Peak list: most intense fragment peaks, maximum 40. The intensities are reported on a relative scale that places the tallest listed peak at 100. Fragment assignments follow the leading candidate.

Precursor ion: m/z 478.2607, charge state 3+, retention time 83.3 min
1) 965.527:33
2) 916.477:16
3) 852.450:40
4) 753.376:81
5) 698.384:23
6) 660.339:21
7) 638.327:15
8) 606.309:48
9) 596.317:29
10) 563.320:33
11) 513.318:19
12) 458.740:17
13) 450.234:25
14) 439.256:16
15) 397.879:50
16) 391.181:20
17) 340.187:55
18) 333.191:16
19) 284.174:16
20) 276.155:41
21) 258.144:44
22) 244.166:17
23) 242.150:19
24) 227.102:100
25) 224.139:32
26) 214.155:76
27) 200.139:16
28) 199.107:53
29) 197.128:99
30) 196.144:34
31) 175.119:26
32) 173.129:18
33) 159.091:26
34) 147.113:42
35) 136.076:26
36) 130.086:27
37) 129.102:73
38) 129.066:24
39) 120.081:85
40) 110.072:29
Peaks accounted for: 147.113: y1+ +K, 276.155: y2+ +E, 391.181: y3+ +D, 606.309: y5+ +SK, 753.376: y6+ +F, 852.450: y7+ +V, 965.527: y8+ +I, 596.317: y10++ +PE, 397.879: y10+++, 242.150: b2+ +QL, 129.102: y1-H2O+, 130.086: y1-NH3+, 258.144: y2-H2O+, 224.139: b2-H2O+, 450.234: b4-H2O+, 563.320: b5-H2O+, 214.155: a2+, 199.107: internal PE-CO, 227.102: internal PE, 340.187: internal LPE, 439.256: internal PEIV, 120.081: imm F
Top candidate: QLPEIVFSKDEK
Confidence: secure, 99%
Modifications: none
Molecular formula: C65H105N15O21
Monoisotopic mass: 1431.7609 Da
Share of listed intensity explained: 69%
Bond coverage: 8 of 11
Protein: Protein GPR107 (Gpr107, Q8BUV8)
Protein positions: 139-150
Residues the ladder does not order: Q1-L2, P3-E4, S8-K9

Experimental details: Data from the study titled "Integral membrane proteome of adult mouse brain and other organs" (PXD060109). The sample under study is from Mus musculus. The sample: genotype: wild type; material: kidney; extract: integral membrane fraction (carbonate-extracted); time: adult. Proteins were proteolysed with trypsin.